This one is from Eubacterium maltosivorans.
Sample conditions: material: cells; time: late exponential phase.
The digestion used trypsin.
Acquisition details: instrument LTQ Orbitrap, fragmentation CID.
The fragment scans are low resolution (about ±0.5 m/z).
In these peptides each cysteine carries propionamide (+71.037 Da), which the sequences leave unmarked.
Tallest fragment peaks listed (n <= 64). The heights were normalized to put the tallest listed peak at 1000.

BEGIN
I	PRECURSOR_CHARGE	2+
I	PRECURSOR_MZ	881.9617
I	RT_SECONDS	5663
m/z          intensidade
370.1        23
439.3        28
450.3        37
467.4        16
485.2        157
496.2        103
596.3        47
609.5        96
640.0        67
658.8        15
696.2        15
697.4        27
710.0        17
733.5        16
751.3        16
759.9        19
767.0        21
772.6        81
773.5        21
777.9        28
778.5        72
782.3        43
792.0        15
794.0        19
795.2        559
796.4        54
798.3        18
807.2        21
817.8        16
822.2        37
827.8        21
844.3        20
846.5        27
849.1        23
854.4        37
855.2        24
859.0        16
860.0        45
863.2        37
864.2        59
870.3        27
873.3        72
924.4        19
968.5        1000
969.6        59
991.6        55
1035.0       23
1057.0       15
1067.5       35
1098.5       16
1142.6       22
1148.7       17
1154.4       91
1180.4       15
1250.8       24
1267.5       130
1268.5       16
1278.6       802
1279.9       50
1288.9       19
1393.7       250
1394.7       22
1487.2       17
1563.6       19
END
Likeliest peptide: AQGLDPNVPVYLGYTR
Assignment confidence: very strong
Mods: none; Precursor mass error: +2.2 ppm; Bond coverage: 9 of 15; Protein: DegV family protein (CPZ25_000415, A0A4P9C3F9); Position in protein: 219-234; Stretches of unproven order: Q2-L4, P6-N7, P9-V10, Y14-R16
Ion assignments: 370.1 (b4); 439.3 (y3); 485.2 (b5); 496.2 (y4); 609.5 (y5); 640.0 (y11^2); 697.4 (y12^2); 772.6 (y6); 773.5 (y6+i); 778.5 (b8-17); 795.2 (b8); 796.4 (b8+i); 846.5 (y15^2); 854.4 (y7-17); 968.5 (y8); 969.6 (y8+i); 991.6 (b10); 1067.5 (y9); 1154.4 (b11); 1250.8 (b12-17); 1267.5 (b12); 1268.5 (b12+i); 1278.6 (y11); 1393.7 (y12); 1394.7 (y12+i)